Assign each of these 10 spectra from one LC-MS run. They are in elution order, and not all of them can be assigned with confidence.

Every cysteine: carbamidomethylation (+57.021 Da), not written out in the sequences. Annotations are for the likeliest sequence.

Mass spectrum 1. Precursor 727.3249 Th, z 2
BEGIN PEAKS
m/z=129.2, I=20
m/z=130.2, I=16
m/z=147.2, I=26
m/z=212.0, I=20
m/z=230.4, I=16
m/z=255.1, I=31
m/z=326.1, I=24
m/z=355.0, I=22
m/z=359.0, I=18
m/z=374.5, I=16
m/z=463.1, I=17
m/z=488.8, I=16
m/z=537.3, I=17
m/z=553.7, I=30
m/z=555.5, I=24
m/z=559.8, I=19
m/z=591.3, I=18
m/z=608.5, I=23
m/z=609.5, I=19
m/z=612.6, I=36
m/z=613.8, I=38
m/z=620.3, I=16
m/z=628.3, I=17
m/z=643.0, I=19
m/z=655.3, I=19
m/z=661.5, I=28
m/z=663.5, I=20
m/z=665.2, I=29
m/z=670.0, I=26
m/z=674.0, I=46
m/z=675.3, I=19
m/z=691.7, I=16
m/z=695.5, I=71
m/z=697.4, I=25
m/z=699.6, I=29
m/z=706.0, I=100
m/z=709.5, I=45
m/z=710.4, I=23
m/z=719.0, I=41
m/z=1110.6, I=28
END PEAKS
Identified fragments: none made
Candidates: none found

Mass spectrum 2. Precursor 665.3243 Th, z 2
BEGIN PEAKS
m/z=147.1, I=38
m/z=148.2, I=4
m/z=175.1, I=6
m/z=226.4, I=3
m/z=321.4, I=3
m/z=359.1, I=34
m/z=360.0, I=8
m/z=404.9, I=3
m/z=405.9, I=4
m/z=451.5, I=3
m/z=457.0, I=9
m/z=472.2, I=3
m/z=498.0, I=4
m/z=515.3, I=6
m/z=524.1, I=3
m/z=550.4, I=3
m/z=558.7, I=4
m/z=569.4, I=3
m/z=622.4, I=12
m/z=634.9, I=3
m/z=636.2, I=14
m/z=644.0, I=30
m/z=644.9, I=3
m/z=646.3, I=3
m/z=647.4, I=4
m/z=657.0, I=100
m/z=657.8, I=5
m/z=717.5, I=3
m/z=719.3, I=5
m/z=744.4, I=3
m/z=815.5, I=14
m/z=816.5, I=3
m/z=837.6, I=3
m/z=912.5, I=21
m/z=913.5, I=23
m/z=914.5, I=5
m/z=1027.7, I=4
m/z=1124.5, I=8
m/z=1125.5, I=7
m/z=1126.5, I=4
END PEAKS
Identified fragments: 175.1 y1; 457.0 y8-18^2; 515.3 b4; 569.4 b5-17; 647.4 y5; 744.4 y6; 815.5 y7; 816.5 y7 iso1; 912.5 y8-18; 913.5 b8; 914.5 b8 iso1
Candidates:
- [+43.0058]-RAEDAPETIER [75%]

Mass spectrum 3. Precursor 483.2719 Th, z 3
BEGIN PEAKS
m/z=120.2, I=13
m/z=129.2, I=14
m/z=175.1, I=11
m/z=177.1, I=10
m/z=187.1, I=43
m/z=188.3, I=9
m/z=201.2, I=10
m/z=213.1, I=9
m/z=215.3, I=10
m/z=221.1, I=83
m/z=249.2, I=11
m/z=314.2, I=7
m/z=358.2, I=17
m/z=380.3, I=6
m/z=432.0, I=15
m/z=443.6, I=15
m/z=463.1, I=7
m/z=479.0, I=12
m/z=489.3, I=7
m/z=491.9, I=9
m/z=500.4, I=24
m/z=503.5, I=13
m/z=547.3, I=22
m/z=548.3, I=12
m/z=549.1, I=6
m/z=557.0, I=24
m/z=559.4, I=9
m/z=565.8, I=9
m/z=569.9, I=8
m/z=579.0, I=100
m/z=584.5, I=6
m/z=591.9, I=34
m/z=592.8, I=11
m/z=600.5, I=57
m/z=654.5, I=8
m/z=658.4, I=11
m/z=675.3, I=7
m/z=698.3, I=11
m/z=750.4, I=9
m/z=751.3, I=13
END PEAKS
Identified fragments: 120.2 immonium F; 175.1 y1; 221.1 a2; 249.2 b2; 314.2 y2-17; 358.2 y6^2 or b6-18^2; 443.6 y7^2 or y11-18^3; 503.5 y4; 557.0 y9^2; 559.4 b10^2; 600.5 y10^2
Candidates:
- TFSILK[+43.0058]PDATRR [90%]
Elemental formula: C63H106N20O19; Precursor mass error: -0.3 ppm; Stretches of unproven order: T1-F2, I4-D8, A9-T10

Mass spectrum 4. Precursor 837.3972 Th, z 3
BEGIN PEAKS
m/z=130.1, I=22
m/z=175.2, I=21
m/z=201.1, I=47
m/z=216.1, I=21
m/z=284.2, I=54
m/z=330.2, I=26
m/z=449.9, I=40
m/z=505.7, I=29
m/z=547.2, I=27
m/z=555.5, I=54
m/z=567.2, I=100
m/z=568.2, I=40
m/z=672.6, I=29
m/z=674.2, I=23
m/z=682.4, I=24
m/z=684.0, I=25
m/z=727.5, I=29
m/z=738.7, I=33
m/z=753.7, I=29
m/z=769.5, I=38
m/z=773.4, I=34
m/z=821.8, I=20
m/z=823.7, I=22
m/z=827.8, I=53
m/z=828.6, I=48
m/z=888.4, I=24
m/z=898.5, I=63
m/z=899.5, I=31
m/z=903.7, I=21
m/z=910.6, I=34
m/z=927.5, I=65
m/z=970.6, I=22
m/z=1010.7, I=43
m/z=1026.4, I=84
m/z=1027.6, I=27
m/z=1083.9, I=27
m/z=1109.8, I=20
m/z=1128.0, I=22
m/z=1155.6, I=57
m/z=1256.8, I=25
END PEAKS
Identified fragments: 175.2 y1; 216.1 b2; 284.2 y5^2; 449.9 y8^2; 567.2 y5; 568.2 y5 iso1; 674.2 y19-18^3; 682.4 y6; 769.5 y7; 898.5 y8; 899.5 y8 iso1; 927.5 b9; 1010.7 y19-18^2 or b10-18; 1026.4 y10; 1027.6 y10 iso1; 1083.9 y21^2; 1155.6 y11; 1256.8 b12
Candidates:
- [+43.0058]-DGEGANKLVTVEVEGAESDPSAHR [40%]

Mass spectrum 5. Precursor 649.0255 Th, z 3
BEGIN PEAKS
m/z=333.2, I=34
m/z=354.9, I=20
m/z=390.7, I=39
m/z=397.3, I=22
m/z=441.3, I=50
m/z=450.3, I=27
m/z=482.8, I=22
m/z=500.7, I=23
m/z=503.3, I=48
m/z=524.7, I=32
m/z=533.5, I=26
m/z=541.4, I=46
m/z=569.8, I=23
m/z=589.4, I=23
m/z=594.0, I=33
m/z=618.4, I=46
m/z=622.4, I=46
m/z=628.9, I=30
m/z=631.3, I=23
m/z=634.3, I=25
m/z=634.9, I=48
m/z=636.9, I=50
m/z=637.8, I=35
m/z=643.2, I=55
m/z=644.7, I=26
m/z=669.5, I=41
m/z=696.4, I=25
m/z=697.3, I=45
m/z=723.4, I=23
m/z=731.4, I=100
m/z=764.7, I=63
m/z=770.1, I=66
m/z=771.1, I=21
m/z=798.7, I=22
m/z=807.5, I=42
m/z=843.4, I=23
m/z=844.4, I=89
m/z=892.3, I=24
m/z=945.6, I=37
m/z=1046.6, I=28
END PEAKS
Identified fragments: 333.2 y3; 450.3 b7^2; 500.7 b8^2 or b13^3; 503.3 y5; 541.4 b4; 618.4 y6; 643.2 prec-18^3; 669.5 b5; 731.4 y7; 844.4 y8; 945.6 y9; 1046.6 y10
Candidates:
- [+43.0058]-VRIEKETTTIIDGLGEK [50%]
- VRIEK[+43.0058]ETTTIIDGLGEK [35%]

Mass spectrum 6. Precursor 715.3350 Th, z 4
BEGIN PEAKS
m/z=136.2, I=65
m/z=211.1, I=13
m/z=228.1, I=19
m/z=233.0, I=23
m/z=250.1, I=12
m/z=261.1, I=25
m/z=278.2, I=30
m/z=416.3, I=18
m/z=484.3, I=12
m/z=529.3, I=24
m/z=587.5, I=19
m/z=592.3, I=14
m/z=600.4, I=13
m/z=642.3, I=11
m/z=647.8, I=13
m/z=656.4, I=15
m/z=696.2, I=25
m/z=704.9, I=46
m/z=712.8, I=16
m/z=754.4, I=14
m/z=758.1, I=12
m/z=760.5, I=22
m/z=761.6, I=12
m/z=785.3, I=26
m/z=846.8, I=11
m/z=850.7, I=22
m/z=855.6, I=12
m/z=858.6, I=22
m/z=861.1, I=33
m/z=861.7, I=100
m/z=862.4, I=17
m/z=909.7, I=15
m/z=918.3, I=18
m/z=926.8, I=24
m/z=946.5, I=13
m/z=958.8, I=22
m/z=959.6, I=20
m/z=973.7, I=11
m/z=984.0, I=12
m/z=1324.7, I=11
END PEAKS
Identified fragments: 136.2 immonium Y; 228.1 y2-18; 250.1 a2; 261.1 b2-17; 278.2 b2; 416.3 y4; 529.3 y5; 600.4 y6; 656.4 y12^2; 704.9 y13^2; 760.5 y7; 761.6 y7 iso1; 785.3 y21^3; 861.1 y23^3; 926.8 y17^2
Candidates:
- YNPMSYHNGSIWPHDN[+0.9840]AICALGLAR [80%]

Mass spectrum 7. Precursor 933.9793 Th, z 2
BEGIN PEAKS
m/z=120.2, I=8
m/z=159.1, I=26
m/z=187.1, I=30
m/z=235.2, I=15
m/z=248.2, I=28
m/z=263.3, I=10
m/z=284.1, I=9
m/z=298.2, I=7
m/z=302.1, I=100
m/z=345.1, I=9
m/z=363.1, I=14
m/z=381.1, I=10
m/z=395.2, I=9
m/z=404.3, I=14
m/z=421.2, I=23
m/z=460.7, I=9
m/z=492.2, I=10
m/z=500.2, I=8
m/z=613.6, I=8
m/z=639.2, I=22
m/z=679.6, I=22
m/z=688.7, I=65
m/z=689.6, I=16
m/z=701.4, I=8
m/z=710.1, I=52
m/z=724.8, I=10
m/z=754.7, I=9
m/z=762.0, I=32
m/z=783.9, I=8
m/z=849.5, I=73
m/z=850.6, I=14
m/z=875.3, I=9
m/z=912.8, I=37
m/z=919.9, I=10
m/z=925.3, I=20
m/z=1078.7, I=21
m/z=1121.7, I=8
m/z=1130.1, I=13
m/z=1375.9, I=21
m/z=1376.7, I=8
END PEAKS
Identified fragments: 120.2 immonium F; 159.1 a2; 187.1 b2; 248.2 y2; 284.1 b3-18; 302.1 b3; 345.1 y3-18; 363.1 y3; 421.2 a4; 492.2 y4; 639.2 y5; 688.7 b12^2; 710.1 y12^2; 783.9 y13^2; 849.5 y7; 850.6 y7 iso1; 925.3 prec-18^2; 1121.7 y9
Candidates:
- SVDFPSLTK[+43.0058]PLFEDTK [65%]

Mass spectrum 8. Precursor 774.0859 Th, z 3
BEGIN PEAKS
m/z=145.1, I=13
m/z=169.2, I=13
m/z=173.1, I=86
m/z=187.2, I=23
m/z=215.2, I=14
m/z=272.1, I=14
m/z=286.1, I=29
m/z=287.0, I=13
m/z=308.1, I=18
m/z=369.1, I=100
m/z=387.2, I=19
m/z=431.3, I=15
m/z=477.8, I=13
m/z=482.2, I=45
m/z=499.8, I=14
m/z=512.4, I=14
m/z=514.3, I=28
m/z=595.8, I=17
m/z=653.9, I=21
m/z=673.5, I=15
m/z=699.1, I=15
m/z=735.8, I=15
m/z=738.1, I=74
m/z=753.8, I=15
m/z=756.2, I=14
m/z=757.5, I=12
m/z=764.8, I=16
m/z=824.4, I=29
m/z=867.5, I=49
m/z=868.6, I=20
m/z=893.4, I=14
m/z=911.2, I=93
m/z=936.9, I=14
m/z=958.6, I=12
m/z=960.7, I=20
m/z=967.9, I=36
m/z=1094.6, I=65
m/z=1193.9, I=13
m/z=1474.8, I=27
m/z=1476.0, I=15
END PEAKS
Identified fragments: 145.1 a1; 173.1 b1; 286.1 b2; 369.1 b3-18; 387.2 b3; 482.2 b4-18; 512.4 y4-17; 653.9 y11^2; 673.5 y6; 738.1 y13^2; 824.4 b15^2 or y15^2; 867.5 y16^2; 911.2 y17^2; 958.6 y18-18^2; 967.9 y18^2; 1094.6 y9; 1474.8 y13; 1476.0 y13 iso1
Candidates:
- [+43.0058]-ELTLSSTAPALVYEEGSLIKR [90%]
Elemental formula: C102H170N26O35; Precursor mass error: +1.6 ppm; Stretches of unproven order: S6-A8, P9-A10, L11-V12, Y13-E15, G16-R21

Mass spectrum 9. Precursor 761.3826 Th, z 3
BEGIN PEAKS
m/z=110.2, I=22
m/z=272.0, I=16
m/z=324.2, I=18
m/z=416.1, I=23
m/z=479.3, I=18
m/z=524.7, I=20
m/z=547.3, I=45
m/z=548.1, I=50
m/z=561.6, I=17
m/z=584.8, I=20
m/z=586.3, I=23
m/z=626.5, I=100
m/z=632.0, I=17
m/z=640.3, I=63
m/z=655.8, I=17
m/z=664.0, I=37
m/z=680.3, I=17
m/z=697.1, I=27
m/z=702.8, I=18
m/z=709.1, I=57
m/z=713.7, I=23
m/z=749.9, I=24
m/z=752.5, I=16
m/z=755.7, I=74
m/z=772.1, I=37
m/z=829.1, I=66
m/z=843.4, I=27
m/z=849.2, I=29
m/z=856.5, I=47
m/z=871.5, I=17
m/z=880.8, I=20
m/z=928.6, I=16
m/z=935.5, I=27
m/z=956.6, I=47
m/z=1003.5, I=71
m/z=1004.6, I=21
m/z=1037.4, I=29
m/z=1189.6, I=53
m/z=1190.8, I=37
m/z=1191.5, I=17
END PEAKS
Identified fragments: none made
Candidates: unknown

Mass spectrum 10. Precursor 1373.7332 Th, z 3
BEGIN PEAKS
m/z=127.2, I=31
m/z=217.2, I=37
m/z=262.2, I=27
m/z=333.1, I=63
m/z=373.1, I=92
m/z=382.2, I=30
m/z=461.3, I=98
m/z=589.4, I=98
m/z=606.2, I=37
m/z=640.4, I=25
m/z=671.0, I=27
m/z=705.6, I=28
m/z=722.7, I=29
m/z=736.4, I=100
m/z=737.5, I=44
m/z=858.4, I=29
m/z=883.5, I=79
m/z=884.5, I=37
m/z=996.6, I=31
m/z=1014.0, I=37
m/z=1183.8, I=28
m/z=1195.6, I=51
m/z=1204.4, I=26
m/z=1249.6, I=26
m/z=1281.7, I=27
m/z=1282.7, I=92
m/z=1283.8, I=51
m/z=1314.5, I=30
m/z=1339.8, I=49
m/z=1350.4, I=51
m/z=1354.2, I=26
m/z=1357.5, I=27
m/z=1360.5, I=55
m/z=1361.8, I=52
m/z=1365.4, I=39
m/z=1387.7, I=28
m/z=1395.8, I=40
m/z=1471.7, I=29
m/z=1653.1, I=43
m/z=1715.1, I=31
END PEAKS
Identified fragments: 333.1 y3; 461.3 y4; 589.4 y5; 671.0 b12-18^2; 722.7 b19-18^3 or b19-17^3; 736.4 y6; 737.5 y6 iso1; 883.5 y7; 884.5 y7 iso1; 996.6 y8; 1195.6 y10; 1282.7 y11; 1283.8 y11 iso1; 1395.8 y12; 1471.7 b13; 1653.1 y15
Candidates:
- FLTGERPEPAFLIAK[+43.0058]PFQPANVSAVISQALFFQQSAR [40%]

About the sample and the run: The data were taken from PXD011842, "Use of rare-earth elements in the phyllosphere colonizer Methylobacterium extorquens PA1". In terms of species, the sample is from Methylorubrum extorquens PA1. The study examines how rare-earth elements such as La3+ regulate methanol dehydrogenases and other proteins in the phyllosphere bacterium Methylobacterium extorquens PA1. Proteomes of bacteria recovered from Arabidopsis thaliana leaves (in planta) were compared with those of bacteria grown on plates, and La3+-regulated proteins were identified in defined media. Cells lysed in 8 M urea by sonication, reduced with TCEP, alkylated with iodoacetamide, trypsin-digested, C18-desalted; nanoLC on a 50 cm EASY-Spray C18 column, Orbitrap Fusion DDA top-speed with HCD and ion-trap MS2. Recorded for this sample: strain: PA1; material: bacterial cells. Proteins were digested with trypsin. Spectra were recorded on Orbitrap Fusion using HCD fragmentation. MS2 resolution: low (0.5 m/z tolerance).